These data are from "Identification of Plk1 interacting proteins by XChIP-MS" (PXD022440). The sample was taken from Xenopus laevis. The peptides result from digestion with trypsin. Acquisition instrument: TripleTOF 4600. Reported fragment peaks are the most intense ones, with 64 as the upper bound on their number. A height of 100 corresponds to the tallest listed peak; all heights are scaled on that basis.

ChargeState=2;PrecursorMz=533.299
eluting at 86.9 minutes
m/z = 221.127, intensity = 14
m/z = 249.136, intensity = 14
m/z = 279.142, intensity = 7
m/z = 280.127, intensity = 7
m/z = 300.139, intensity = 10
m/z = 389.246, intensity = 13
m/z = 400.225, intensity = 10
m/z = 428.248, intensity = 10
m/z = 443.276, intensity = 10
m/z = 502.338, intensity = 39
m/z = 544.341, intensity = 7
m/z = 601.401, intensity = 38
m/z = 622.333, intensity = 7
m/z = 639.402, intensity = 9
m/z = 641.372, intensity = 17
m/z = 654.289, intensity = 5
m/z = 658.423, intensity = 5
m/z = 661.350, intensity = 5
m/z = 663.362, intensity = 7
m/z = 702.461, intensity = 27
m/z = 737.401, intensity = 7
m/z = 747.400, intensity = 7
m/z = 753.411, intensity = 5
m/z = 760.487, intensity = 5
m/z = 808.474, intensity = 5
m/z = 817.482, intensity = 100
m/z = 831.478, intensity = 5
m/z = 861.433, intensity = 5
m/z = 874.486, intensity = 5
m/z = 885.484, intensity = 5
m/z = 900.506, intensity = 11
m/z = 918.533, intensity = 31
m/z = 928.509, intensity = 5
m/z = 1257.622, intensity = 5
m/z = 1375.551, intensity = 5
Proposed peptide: FTDTVITIR (0.99)
Modifications: none; Chemical formula: C48H80N12O15; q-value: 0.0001; Protein: Protein-serine/threonine kinase (pdk1.L, Q6IR88); Residues: 114-122; Observed mass: 1064.583 Da; Residues whose order the peaks leave open: T7-R9
Interpreted peaks: a2 (221.127) | y3 (389.246) | y4 (502.338) | y5 (601.401) | y6 (702.461) | y7 (817.482) | y8-H2O (900.506) | y8 (918.533)